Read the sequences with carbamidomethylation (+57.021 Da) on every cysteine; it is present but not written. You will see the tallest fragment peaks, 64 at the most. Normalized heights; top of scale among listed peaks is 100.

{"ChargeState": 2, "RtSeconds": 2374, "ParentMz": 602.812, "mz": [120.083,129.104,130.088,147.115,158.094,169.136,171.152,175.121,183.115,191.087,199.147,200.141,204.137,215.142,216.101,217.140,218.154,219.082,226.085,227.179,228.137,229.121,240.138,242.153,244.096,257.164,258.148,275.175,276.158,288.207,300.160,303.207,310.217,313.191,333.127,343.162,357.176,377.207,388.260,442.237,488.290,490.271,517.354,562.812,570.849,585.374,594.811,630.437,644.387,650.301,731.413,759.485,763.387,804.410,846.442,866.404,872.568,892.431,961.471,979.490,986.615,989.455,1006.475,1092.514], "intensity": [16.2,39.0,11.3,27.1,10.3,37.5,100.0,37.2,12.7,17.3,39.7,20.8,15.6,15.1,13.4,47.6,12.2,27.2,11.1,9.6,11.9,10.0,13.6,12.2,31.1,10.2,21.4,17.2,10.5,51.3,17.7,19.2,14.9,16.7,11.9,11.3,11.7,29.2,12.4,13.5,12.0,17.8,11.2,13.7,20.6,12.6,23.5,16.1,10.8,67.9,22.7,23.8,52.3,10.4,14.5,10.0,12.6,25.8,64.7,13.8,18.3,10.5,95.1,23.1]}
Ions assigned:
m/z 171.152: a2+
m/z 1006.475: y8+
m/z 650.301: y5+
m/z 763.387: y6+
m/z 288.207: y2+
m/z 199.147: b2+
m/z 175.121: y1+
m/z 892.431: y7+
m/z 490.271: y4+
m/z 313.191: b3+
m/z 442.237: b4+
m/z 989.455: y8-NH3+
m/z 158.094: y1-NH3+
Hits:
1) VVNEICSDLR [99%]
Elemental formula: C49H85N15O18S; Calculated mass: 1203.5918 Da; From protein: ATP-dependent DNA helicase RecG (recG, A0AAW9JXN6); Organism: Carnobacterium maltaromaticum
Likely interfering peptide: IMDDSGVEIAR/2 at m/z 603.30, with y4+ 488.290, y7+ 731.413, y8+ 846.442, y9+ 961.471, y10+ 1092.514

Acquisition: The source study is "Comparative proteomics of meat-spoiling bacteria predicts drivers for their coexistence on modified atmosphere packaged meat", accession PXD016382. Experimental condition: material: bacterial cells; medium: meat simulation medium; time: exponential growth phase. Digestion: trypsin. MS2 spectra: HCD, acquired on Q Exactive HF-X.